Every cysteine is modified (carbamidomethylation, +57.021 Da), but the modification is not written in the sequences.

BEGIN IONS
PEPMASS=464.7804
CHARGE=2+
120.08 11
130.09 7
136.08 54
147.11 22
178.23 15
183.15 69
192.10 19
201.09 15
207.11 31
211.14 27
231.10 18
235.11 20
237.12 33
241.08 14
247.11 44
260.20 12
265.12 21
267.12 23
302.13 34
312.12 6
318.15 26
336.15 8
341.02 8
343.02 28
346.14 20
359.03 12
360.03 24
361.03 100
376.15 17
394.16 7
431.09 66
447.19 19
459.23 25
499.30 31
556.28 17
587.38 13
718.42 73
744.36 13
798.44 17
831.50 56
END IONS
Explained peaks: y6 at 718.42 | a2 at 183.15 | y7 at 831.50 | b2 at 211.14 | int(LMVD) at 459.23 | y1 at 147.11 | int(MVD) at 346.14 | b5 at 556.28 | y5 at 587.38 | y2 at 260.20 | y1-NH3 at 130.09
Match: PLMVDLIK (prob. 99%)
Mods: none
Formula: C43H77N9O11S
Precursor mass error: -0.1 ppm
Intensity explained: 32%
Neutral mass: 927.546 Da
Residues whose order the peaks leave open: V4-D5

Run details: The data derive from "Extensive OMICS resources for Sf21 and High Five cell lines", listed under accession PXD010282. Species listed for the study: Spodoptera frugiperda and Trichoplusia ni. The proteins were cleaved with trypsin. Note that fragments of known charge are reported as if singly charged.